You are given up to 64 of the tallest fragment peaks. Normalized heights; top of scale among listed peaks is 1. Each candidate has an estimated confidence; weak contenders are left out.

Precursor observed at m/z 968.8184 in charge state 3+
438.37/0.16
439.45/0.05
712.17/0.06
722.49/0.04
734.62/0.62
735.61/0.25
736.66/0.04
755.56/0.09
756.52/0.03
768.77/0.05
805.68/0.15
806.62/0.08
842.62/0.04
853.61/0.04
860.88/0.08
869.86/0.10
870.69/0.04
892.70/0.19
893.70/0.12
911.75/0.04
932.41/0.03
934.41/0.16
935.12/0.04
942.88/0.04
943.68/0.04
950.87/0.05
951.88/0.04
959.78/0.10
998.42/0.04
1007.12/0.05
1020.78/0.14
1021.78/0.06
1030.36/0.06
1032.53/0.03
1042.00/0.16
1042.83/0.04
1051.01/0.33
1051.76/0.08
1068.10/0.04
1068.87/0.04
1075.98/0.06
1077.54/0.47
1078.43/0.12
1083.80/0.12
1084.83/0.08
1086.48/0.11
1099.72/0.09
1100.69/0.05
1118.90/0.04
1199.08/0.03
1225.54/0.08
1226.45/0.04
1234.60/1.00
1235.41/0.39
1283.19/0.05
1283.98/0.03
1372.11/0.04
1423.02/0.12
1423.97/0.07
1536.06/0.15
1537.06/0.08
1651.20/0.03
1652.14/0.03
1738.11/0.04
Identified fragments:
- 438.37: y4
- 439.45: y4 iso1
- 712.17: b14++
- 734.62: y7
- 735.61: y7 iso1
- 755.56: b7
- 756.52: b7 iso1
- 768.77: b15++
- 805.68: y8
- 806.62: y8 iso1
- 842.62: b8
- 860.88: b17-H2O++
- 869.86: b17++
- 892.70: y9
- 893.70: y9 iso1
- 934.41: b18-H2O++
- 1007.12: b19++
- 1020.78: y10
- 1021.78: y10 iso1
- 1075.98: y21++
- 1086.48: b21++
- 1099.72: b11
- 1100.69: b11 iso1
- 1423.02: b14
- 1423.97: b14 iso1
- 1536.06: b15
- 1537.06: b15 iso1
- 1738.11: b17
Candidates, best first:
* [+42.0106]-ADLADQVSSAVHSVIDSFQSAPQAPPPK (high)
Modifications: acetylation on the N-terminus | Elemental formula: C127H198N34O44 | Mass error: +1.1 ppm | Share of listed intensity explained: 45% | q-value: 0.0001 | Precursor neutral mass: 2903.433 Da

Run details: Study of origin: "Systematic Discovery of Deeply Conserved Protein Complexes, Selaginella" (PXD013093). The sample under study is from Selaginella moellendorffii. Sample conditions: run type: fraction series; material: green tissue; extract: native protein extract, size exclusion chromatography; fraction: SEC fraction 20. Enzymatic digestion was performed using trypsin. These spectra were measured on Orbitrap Fusion Lumos. Fragment tolerance: 0.5 m/z.